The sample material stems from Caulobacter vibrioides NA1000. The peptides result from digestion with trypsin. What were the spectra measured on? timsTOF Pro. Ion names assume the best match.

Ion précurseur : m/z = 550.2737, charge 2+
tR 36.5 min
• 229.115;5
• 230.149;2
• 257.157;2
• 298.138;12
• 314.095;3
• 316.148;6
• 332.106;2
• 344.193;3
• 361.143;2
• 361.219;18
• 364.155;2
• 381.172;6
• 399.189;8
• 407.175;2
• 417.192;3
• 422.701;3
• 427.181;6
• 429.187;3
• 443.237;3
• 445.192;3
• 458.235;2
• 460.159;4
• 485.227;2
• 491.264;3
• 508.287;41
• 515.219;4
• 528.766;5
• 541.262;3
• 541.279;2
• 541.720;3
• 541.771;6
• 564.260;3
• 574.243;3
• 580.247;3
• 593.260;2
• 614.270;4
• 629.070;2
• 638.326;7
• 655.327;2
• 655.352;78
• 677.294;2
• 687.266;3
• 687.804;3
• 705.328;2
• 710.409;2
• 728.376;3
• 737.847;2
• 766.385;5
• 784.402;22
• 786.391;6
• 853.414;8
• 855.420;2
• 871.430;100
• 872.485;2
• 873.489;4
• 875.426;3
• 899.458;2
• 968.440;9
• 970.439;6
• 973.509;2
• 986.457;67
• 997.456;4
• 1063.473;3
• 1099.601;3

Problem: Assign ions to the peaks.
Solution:
m/z 361.219: y3 +SVR
m/z 508.287: y4 +F
m/z 655.352: y5 +F
m/z 784.402: y6 +E
m/z 871.430: y7 +S
m/z 986.457: y8 +D
m/z 229.115: b2 +ID
m/z 316.148: b3 +S
m/z 445.192: b4 +E
m/z 257.157: y2-NH3
m/z 344.193: y3-NH3
m/z 491.264: y4-NH3
m/z 638.326: y5-NH3
m/z 766.385: y6-H2O
m/z 853.414: y7-H2O
m/z 968.440: y8-H2O
m/z 298.138: b3-H2O
m/z 427.181: b4-H2O
m/z 574.243: b5-H2O
m/z 541.262: precursor-H2O^2
m/z 332.106: internal DSE

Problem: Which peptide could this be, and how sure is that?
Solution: IDSEFFSVR [99%]

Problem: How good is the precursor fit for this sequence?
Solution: The calculated value is m/z 550.2746, and the resulting error is -1.6 ppm.

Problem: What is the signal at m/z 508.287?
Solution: m/z 508.287 = y4; the last 4 residues (FSVR), charge 1+.

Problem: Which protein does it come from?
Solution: 5-methylcytosine-specific restriction enzyme MRR (CCNA_00658, A0A0H3C4A5), residues 299 to 307.